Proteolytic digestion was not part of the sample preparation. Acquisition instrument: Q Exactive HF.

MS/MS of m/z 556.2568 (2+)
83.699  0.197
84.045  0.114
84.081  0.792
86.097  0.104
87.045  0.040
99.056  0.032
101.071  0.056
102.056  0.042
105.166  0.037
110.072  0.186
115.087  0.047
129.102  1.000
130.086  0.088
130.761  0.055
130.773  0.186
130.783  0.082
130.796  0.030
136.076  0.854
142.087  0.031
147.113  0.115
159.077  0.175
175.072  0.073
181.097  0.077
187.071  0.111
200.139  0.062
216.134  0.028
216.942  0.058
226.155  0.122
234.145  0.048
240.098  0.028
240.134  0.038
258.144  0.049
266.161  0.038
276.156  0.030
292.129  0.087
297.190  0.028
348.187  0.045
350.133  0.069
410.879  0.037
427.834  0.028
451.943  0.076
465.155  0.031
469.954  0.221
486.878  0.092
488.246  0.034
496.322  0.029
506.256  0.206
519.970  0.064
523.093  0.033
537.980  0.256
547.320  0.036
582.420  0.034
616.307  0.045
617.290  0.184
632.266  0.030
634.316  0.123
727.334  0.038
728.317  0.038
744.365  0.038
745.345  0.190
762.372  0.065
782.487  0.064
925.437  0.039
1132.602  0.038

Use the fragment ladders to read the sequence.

The precursor m/z of 556.2568 at charge 2+ translates to a neutral mass of 1110.499 Da.

From a start of water plus a proton (19.018), the y ions read from the C-terminal end:
y1 147.113: +128.095 = K
y2 234.145: +87.032 = S
y3 348.187: +114.042 = N
y5 506.256: +158.069 = possibly A + S, or G + T (order not shown)
y6 634.316: +128.060 = Q
y7 762.372: +128.056 = Q
y8 925.437: +163.065 = Y
Spacing between the final y ion and MH+: 186.07 = possibly W, or A + D, or E + G (order not shown)

Beginning at a proton (1.007), read the b ions from the N-terminus:
b(n) 187.071: +186.064 = possibly W, or A + D, or E + G (order not shown)
b(n) 350.133: +163.062 = Y

These steps get as far as (186.064 Da)YQQ(158.069 Da)NSK, leaving the gaps open.

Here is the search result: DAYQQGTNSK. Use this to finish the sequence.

Gap 186.064 -> DA (186.064)
Gap 158.069 -> GT (158.069)
The peptide's calculated mass is 1110.494 Da.

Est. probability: 99%
Fragment matches:
m/z 84.045: immonium Q-NH3
m/z 84.081: immonium K-NH3
m/z 101.071: immonium Q
m/z 129.102: y1-H2O
m/z 130.086: y1-NH3
m/z 136.076: immonium Y
m/z 147.113: y1
m/z 159.077: a2
m/z 187.071: b2
m/z 216.134: y2-H2O
m/z 234.145: y2
m/z 348.187: y3
m/z 350.133: b3
m/z 488.246: y5-H2O
m/z 506.256: y5
m/z 616.307: y6-H2O
m/z 617.290: y6-NH3
m/z 634.316: y6
m/z 744.365: y7-H2O
m/z 745.345: y7-NH3
m/z 762.372: y7
m/z 925.437: y8